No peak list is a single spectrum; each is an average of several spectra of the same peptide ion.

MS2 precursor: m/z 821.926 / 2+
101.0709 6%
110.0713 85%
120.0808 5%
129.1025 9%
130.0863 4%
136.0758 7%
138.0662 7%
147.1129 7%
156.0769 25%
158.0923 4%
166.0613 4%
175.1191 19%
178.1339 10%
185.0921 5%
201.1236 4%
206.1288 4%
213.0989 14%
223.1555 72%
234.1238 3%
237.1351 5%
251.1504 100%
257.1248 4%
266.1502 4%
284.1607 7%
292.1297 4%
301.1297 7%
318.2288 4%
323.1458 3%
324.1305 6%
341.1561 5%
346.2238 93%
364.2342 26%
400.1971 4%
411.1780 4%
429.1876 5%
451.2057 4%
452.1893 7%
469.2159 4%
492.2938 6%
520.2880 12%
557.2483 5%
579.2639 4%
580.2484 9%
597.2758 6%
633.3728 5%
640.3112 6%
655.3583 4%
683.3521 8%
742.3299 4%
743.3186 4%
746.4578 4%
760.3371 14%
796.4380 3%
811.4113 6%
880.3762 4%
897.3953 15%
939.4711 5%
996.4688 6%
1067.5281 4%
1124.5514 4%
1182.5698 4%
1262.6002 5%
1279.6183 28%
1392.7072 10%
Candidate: HLLPSVVHYQQQGH
Confidence: 99%
Modifications: none | Bond coverage: 11 of 13 | From protein: Chaperone protein HscA (hscA, P0A6Z1) | Residues: 51-64 | Species: Escherichia coli | Order taken from the database: H1-L2, S5-V6
Fragment matches: 156.0769 y1; 213.0989 y2; 341.1561 y3; 469.2159 y4; 597.2758 y5; 760.3371 y6; 897.3953 y7; 996.4688 y8; 1182.5698 y10; 1279.6183 y11; 640.3112 y11++; 1392.7072 y12; 251.1504 b2; 364.2342 b3; 746.4578 b7; 138.0662 y1-H2O; 323.1458 y3-H2O; 324.1305 y3-NH3; 451.2057 y4-H2O; 452.1893 y4-NH3; 580.2484 y5-NH3; 743.3186 y6-NH3; 880.3762 y7-NH3; 1262.6002 y11-NH3; 346.2238 b3-H2O; 223.1555 a2; 185.0921 internal PS; 237.1351 internal VH; 257.1248 internal QQ; 266.1502 internal PSV-H2O; 284.1607 internal PSV; 292.1297 internal YQ; 301.1297 internal HY; 400.1971 internal VHY; 429.1876 internal HYQ; 520.2880 internal PSVVH; 557.2483 internal HYQQ; 683.3521 internal PSVVHY; 101.0709 Imm-Q; 110.0713 Imm-H; 136.0758 Imm-Y

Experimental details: The analysed material came from Escherichia coli. Peptide fragmentation: HCD.